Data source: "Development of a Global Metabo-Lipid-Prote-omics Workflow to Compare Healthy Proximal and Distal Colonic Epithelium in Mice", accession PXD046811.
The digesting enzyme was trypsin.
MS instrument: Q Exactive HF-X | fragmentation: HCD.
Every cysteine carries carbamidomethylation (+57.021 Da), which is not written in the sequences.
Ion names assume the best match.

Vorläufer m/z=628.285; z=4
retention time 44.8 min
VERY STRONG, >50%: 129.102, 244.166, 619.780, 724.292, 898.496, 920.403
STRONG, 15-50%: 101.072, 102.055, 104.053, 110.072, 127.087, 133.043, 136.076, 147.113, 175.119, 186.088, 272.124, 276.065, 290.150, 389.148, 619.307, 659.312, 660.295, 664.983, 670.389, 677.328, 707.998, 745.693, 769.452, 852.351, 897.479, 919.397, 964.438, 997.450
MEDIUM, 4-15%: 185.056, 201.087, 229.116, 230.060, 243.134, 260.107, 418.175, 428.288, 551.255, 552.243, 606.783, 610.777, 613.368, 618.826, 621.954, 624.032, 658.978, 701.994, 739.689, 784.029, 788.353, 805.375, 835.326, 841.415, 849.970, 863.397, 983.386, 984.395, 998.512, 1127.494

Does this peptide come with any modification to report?
The answer is no.

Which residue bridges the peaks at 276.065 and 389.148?
Measured gap 113.083 versus residue mass 113.084: a match to leucine or isoleucine (L/I).

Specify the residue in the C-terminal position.
Residue: lysine (K).

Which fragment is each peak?
147.113 [y1] | 677.328 [y5] | 863.397 [y7] | 964.438 [y8] | 551.255 [y9(2+)] | 619.780 [y10(2+)] | 664.983 [y17(3+)] | 707.998 [y18(3+)] | 745.693 [y19(3+)] | 784.029 [y20(3+)] | 276.065 [b2] | 389.148 [b3] | 129.102 [y1-H2O] | 659.312 [y5-H2O] | 660.295 [y5-NH3] | 610.777 [y10-H2O(2+)] | 984.395 [b9-NH3] | 133.043 [a1] | 624.032 [p-NH3(4+)] | 101.072 [Q immonium] | 102.055 [E immonium] | 110.072 [H immonium]

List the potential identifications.
CDLEIQANGRDHHTADLCQEK
Confidence in the match: near certain, 99%
Lower-ranked matches: nothing close
Apparently also in the isolation window: KIQGGSVVEMQGDEM[Oxidation]TR [z=3] - 175.119 [y1] | 552.243 [y4] | 670.389 [b7] | 724.292 [y6] | 852.351 [y7] | 898.496 [b9]